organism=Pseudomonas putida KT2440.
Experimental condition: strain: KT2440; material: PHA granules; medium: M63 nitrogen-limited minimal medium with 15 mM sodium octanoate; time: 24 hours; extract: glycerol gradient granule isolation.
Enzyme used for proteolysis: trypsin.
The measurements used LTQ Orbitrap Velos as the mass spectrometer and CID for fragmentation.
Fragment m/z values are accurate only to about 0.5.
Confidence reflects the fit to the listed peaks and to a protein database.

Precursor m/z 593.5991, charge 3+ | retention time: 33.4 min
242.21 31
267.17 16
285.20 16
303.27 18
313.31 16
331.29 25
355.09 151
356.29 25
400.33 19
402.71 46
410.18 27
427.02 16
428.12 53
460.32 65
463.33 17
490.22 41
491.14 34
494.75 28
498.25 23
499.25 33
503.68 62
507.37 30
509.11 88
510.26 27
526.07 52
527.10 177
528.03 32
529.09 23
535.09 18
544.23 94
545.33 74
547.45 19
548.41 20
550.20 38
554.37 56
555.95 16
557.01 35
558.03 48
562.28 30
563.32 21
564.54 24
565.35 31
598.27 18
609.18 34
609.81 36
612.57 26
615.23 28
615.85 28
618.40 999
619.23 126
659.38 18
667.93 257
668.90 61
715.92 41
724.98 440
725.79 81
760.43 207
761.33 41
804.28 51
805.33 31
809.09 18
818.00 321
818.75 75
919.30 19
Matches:
1. GSDANVAGTSN(+0.98)GKEWER, 0.98
Elemental formula: C72H111N23O30; Monoisotopic mass: 1777.7867 Da; Share of listed intensity explained: 61%; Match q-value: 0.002; Source protein: Basic-amino-acid specific porin OprD (oprD, Q88NK1); Protein's organism: Pseudomonas putida; Precursor neutral mass: 1777.775 Da
Fragment ions:
  618.40 y11^2
  724.98 y13^2
  818.00 y15^2
  667.93 y12^2
  760.43 y14^2
  527.10 b6-NH3
  544.23 b6
  503.68 y8^2
  554.37 y9^2
  428.12 b5-NH3
  804.28 y6
  490.22 y3
  528.03 b6-NH3 13C
  805.33 y6 13C
  615.23 b7